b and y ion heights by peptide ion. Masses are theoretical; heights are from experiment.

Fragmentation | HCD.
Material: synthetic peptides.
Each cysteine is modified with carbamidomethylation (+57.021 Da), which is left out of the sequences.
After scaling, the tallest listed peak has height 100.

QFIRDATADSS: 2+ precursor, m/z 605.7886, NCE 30
106.050 35 y1
193.082 89 y2
276.134 16 b2
308.109 6 y3
379.146 5 y4
416.719 8 b7++
452.238 8 b8++
509.751 19 b9++
553.267 23 b10++
660.346 6 b5
731.383 18 b6
822.359 13 y8
832.431 27 b7
903.468 53 b8
935.443 29 y9
1018.495 100 b9
1082.511 6 y10
1105.527 6 b10

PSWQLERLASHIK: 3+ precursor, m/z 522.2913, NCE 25
147.113 10 y1
185.092 17 b2
260.197 6 y2
371.171 2 b3
412.759 4 y7++
449.233 3 b7++
477.280 3 y8++
484.288 2 y4
499.230 2 b4
505.775 2 b8++
533.822 9 y9++
541.293 1 b9++
555.325 1 y5
584.809 2 b10++
597.851 19 y10++
653.339 20 b11++
668.409 1 y6
690.891 76 y11++
709.881 11 b12++
734.407 100 y12++
1168.611 2 b10

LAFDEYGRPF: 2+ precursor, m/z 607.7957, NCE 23
166.086 2 y1
185.128 57 b2
263.139 46 y2
332.197 14 b3
419.240 6 y3
447.224 16 b4
476.262 51 y4
476.730 4 b8++
515.735 76 y8++
525.256 3 b9++
551.254 6 y9++
576.266 14 b5
639.325 65 y5
739.330 9 b6
768.367 45 y6
796.351 1 b7
883.394 77 y7
952.452 42 b8
1030.463 100 y8
1101.500 26 y9

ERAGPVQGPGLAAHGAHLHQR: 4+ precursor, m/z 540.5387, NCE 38
175.119 24 y1
220.622 2 y3++
256.135 43 b5++
277.164 1 y4++
286.151 11 b2
303.178 17 y2
305.669 8 b6++
345.693 7 y5++
357.188 3 b3
398.209 4 b8++
409.723 15 y7++
414.210 81 b4
440.236 38 y3
455.581 15 y13+++
478.252 57 y8++
511.262 15 b5
513.771 30 y9++
517.275 1 y15+++
549.289 44 y10++
550.297 7 y16+++
553.320 28 y4
605.831 17 y11++
610.331 100 b6
625.335 5 y19+++
634.342 43 y12++
662.345 3 b20+++
682.868 37 y13++
690.379 32 y5
711.379 41 y14++
738.389 25 b7
761.417 20 y6
795.411 31 b8
818.438 94 y7
949.485 5 b10
955.497 49 y8
1026.534 26 y9
1062.569 1 b11
1097.571 19 y10
1267.677 4 y12

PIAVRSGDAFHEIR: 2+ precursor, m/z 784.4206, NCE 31
175.119 38 y1
211.144 9 b2
282.181 13 b3
288.203 80 y2
381.250 4 b4
417.246 4 y3
537.351 10 b5
554.305 4 y4
576.301 11 b11++
624.383 4 b6
640.823 36 b12++
679.352 6 y12++
697.365 13 b13++
772.410 88 y6
796.431 100 b8
944.458 7 y8
1014.537 14 b10
1031.490 24 y9
1151.596 11 b11
1280.638 46 b12
1393.722 11 b13

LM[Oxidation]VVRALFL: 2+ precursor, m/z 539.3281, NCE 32
132.102 14 y1
261.127 23 b2
279.170 24 y2
308.186 7 b5++
343.705 23 b6++
360.195 6 b3
400.247 6 b7++
482.786 1 y8++
615.365 3 b5
619.393 11 y5
686.402 28 b6
718.461 29 y6
799.486 44 b7
817.529 100 y7
946.554 14 b8
964.565 13 y8

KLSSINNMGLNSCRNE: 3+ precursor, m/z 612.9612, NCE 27
148.060 14 y1
242.186 4 b2
329.218 3 b3
333.137 6 y5++
379.214 17 b7++
390.159 9 y6++
416.250 4 b4
418.204 9 y3
444.734 5 b8++
446.701 4 y7++
473.245 10 b9++
475.211 2 y8++
529.334 10 b5
529.787 3 b10++
540.732 3 y9++
578.235 25 y4
630.324 3 b12++
643.377 15 b6
665.267 48 y5
757.420 64 b7
779.310 100 y6
788.390 3 b14++
845.412 4 b15++
888.461 11 b8
892.394 17 y7
945.482 54 b9
949.416 58 y8
1058.566 12 b10

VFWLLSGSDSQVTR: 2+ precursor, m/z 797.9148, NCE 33
175.119 6 y1
247.144 19 b2
276.167 6 y2
375.235 3 y3
433.223 46 b3
503.294 2 y4
546.307 14 b4
590.326 23 y5
659.392 4 b5
705.353 7 y6
792.385 10 y7
849.406 48 y8
936.438 100 y9
1049.522 74 y10
1162.606 32 y11
1348.686 10 y12

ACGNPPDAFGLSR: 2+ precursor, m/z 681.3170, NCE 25
175.119 1 y1
232.075 27 b2
262.151 4 y2
289.096 5 b3
403.139 38 b4
432.257 6 y4
480.251 84 y9++
500.192 4 b5
537.272 3 y10++
565.783 2 y11++
579.325 6 y5
645.798 3 y12++
650.362 6 y6
765.389 2 y7
783.309 2 b8
862.442 21 y8
930.377 1 b9
959.495 100 y9
1073.537 4 y10
1130.559 20 y11

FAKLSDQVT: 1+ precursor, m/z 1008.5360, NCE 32
120.066 2 y1
219.113 9 b2
347.208 36 b3
460.292 100 b4
547.324 32 b5
549.251 3 y5
662.351 54 b6
790.430 60 y7
861.468 25 y8
889.478 50 b8

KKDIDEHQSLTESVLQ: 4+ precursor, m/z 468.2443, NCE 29
129.102 51 b2++
147.076 100 y1
257.197 3 b2
260.160 27 y2
475.572 3 b12+++
497.751 3 b8++
504.583 5 b13+++
541.267 14 b9++
571.296 3 y10++
575.304 4 y5
597.809 21 b10++
600.335 6 b5
648.333 18 b11++
712.854 33 b12++
756.370 73 b13++
789.435 5 y7
805.905 35 b14++
866.437 4 b7

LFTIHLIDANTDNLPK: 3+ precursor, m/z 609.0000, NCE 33
147.113 13 y1
244.166 100 y2
261.160 27 b2
306.679 4 b5++
357.250 9 y3
362.207 5 b3
363.221 5 b6++
471.293 22 y4
477.276 2 b8++
586.320 18 y5
612.350 22 b5
675.854 36 y12++
687.367 21 y6
725.434 18 b6
732.396 4 y13++
782.920 16 y14++
791.417 4 b14++
801.410 17 y7
838.519 4 b7
856.454 15 y15++
872.447 14 y8
953.545 7 b8
987.474 31 y9
1024.583 4 b9
1100.558 24 y10
1138.625 2 b10
1213.642 17 y11
1350.701 3 y12
1468.743 2 b13

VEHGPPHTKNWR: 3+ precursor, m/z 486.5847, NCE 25
229.118 20 b2
352.696 13 y5++
361.198 2 y2
366.177 29 b3
377.685 11 b7++
421.225 2 y6++
423.199 9 b4
428.209 7 b8++
475.241 22 y3
492.257 4 b9++
518.278 33 y8++
546.789 100 y9++
603.336 11 y4
615.318 91 y10++
679.839 13 y11++
704.384 18 y5
754.363 4 b7
938.495 4 y7